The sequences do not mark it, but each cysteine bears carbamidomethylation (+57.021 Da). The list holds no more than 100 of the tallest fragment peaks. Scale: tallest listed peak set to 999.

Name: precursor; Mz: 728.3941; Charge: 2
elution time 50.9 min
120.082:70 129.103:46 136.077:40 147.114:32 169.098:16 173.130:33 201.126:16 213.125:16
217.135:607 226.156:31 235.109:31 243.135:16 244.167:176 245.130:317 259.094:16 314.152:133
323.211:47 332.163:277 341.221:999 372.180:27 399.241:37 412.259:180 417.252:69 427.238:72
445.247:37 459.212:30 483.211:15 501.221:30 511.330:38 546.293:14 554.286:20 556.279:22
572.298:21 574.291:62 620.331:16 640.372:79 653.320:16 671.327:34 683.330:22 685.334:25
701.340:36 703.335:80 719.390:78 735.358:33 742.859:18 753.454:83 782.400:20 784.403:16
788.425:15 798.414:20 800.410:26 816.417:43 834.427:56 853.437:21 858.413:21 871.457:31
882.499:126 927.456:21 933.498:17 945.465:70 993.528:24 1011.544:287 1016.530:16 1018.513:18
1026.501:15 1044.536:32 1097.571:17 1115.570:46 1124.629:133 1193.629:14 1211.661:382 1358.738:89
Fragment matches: 147.11 -> y1, 244.17 -> y2, 341.22 -> y3, 412.26 -> y4, 511.33 -> y5, 640.37 -> y6, 753.45 -> y7, 882.50 -> y8, 1011.54 -> y9, 1124.63 -> y10, 1211.66 -> y11, 1358.74 -> y12, 245.13 -> b2, 332.16 -> b3, 445.25 -> b4, 574.29 -> b5, 703.34 -> b6, 816.42 -> b7, 945.47 -> b8, 1044.54 -> b9, 1115.57 -> b10, 129.10 -> y1-H2O, 226.16 -> y2-H2O, 323.21 -> y3-H2O, 993.53 -> y9-H2O, 314.15 -> b3-H2O, 427.24 -> b4-H2O, 556.28 -> b5-H2O, 798.41 -> b7-H2O, 927.46 -> b8-H2O, 217.14 -> a2, 417.25 -> a4, 546.29 -> a5, 788.43 -> a7, 719.39 -> precursor-H2O²⁺, 169.10 -> internal-AP, 173.13 -> internal-SI-CO, 201.13 -> internal-SI, 235.11 -> internal-FS, 243.14 -> internal-IE, 259.09 -> internal-EE, 372.18 -> internal-IEE, 459.21 -> internal-SIEE, 501.22 -> internal-EEIE, 120.08 -> imm F
Best hit: PFSIEEIEVAPPK
Probability: 0.99
Mods: none; Elemental formula: C68H106N14O21; Calculated mass: 1454.7657 Da; Mass error: +5.5 ppm; From protein: All-trans-retinol dehydrogenase [NAD(+)] ADH7 (ADH7, P40394); Location: 33-45; Taxon: Homo sapiens; Measured neutral mass: 1454.774 Da

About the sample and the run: Sample origin: Homo sapiens. Fragmentation | HCD.